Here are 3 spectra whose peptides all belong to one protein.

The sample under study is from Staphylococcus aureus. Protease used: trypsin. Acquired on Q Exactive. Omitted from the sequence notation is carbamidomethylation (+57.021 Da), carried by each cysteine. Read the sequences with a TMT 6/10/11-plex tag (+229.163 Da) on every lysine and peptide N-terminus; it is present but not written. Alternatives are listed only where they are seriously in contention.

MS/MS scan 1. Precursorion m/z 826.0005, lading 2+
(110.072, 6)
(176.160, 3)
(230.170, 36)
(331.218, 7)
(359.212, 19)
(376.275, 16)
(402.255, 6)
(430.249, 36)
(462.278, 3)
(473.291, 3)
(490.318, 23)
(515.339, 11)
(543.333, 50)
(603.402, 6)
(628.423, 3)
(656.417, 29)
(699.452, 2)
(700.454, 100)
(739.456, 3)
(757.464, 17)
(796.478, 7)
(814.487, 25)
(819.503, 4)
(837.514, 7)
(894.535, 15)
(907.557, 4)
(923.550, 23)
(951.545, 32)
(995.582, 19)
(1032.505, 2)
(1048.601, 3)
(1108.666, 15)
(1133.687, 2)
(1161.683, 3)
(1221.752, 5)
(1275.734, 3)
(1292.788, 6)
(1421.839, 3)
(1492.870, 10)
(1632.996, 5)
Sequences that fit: {"EAIITGHPINK": "99%"}
Peak annotations: 110.072 (imm(H)), 230.170 (whole tag), 331.218 (a1), 359.212 (b1), 376.275 (y1), 402.255 (a2), 430.249 (b2), 473.291 (y2-17), 490.318 (y2), 515.339 (a3), 543.333 (b3), 603.402 (y3), 628.423 (a4), 656.417 (b4), 700.454 (y4), 739.456 (b5-18), 757.464 (b5), 796.478 (b6-18), 814.487 (b6), 837.514 (y5), 894.535 (y6), 923.550 (a7), 951.545 (b7), 995.582 (y7), 1048.601 (b8), 1108.666 (y8), 1133.687 (a9), 1161.683 (b9), 1221.752 (y9), 1275.734 (b10), 1292.788 (y10)

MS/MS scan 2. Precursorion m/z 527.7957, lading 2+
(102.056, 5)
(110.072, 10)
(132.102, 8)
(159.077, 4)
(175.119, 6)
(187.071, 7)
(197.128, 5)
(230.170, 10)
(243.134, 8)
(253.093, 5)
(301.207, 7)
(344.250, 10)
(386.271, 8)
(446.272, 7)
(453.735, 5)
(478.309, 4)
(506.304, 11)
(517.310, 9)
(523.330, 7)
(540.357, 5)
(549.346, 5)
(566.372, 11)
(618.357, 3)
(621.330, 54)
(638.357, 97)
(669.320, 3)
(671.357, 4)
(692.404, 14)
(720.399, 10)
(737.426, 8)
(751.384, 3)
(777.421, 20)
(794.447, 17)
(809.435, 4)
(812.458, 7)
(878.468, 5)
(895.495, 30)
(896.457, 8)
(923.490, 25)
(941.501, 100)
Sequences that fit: {"RHDVGEI": "99%"}
Peak annotations: 102.056 (imm(E)), 110.072 (imm(H)), 132.102 (y1), 159.077 (GE-28 internal), 187.071 (GE internal), 230.170 (whole tag), 243.134 (y2-18), 253.093 (HD internal), 386.271 (b1), 453.735 (b6-17(2+)), 506.304 (b2-17), 523.330 (b2), 621.330 (b3-17), 638.357 (b3), 669.320 (y6), 720.399 (b4-17), 737.426 (b4), 777.421 (b5-17), 794.447 (b5), 895.495 (a6), 923.490 (b6)

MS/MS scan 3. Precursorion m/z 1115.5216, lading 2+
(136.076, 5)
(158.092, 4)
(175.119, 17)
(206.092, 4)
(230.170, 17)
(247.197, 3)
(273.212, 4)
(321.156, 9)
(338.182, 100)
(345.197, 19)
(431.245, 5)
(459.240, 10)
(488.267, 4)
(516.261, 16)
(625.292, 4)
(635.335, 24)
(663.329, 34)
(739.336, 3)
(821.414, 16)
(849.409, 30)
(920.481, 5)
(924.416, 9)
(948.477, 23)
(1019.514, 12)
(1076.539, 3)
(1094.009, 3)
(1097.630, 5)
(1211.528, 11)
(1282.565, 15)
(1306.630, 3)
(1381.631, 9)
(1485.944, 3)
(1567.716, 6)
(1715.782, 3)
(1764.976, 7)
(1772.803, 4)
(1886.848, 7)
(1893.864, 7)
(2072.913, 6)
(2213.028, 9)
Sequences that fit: {"DNGFWVAGTEANNATDYR": "99%"}
Peak annotations: 136.076 (imm(Y)), 158.092 (y1-17), 175.119 (y1), 230.170 (whole tag), 321.156 (y2-17), 338.182 (y2), 345.197 (b1), 431.245 (a2), 459.240 (b2), 488.267 (a3), 516.261 (b3), 625.292 (y5), 635.335 (a4), 663.329 (b4), 739.336 (y6), 821.414 (a5), 849.409 (b5), 920.481 (a6), 924.416 (y8), 948.477 (b6), 1019.514 (b7), 1076.539 (b8), 1211.528 (y11), 1282.565 (y12), 1306.630 (b10), 1381.631 (y13), 1567.716 (y14)

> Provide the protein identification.
Putative TrmH family tRNA/rRNA methyltransferase (SAV0531, Q99W72).

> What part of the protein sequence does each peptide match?
EAIITGHPINK (14-24), DNGFWVAGTEANNATDYR (166-183), RHDVGEI (242-248).

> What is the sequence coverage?
15% coverage, from 36 of 248 residues.